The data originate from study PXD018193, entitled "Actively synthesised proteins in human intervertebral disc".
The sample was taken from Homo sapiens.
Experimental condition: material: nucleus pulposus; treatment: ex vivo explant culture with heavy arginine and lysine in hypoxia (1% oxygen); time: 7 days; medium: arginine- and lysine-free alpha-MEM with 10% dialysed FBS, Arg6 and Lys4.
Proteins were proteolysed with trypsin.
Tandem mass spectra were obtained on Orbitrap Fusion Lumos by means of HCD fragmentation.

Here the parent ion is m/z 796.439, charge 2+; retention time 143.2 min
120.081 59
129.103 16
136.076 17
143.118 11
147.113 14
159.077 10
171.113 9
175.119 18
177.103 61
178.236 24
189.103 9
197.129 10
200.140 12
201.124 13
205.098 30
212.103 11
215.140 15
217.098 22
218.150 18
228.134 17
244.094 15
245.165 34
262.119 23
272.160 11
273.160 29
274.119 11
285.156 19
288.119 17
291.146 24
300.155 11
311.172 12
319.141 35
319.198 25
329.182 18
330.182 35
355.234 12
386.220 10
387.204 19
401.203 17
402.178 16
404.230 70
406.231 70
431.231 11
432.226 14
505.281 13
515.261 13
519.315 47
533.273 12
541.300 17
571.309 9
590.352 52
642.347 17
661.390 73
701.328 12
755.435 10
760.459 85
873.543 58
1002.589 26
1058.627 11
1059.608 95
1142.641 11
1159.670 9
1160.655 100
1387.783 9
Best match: GFGGLTGQ(+0.98)IVAALSTAK
Confidence: 0.99
Next best: none
Modified residues: deamidation on Q8
Matched intensity: 76%
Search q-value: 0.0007
Source protein: Proteoglycan 4 (PRG4, Q92954)
Position in protein: 1235-1251
Taxon: Homo sapiens
Precursor neutral mass: 1590.863 Da
Fragment annotation:
120.08,immonium F
129.10,y1-H2O
143.12,int(GL-CO)
147.11,y1
159.08,int(TG)
171.11,int(GL)
177.10,a2
197.13,int(LT-H2O)
200.14,y2-H2O
201.12,y2-NH3
205.10,b2
215.14,int(LT)
218.15,y2
228.13,int(GGL)
262.12,b3
272.16,int(GLT)
288.12,int(TGQ(+0.98))
291.15,a4
300.16,int(GQ(+0.98)I)
319.14,b4
319.20,y3
329.18,int(GGLT)
355.23,int(IVAA)
401.20,int(LTGQ(+0.98))
404.23,a5
406.23,y4
432.23,b5
505.28,a6
515.26,b6-H2O
519.32,y5
533.27,b6
590.35,y6
661.39,y7
701.33,b8-H2O
760.46,y8
873.54,y9
1002.59,y10
1059.61,y11
1142.64,y12-H2O
1160.66,y12
1387.78,y15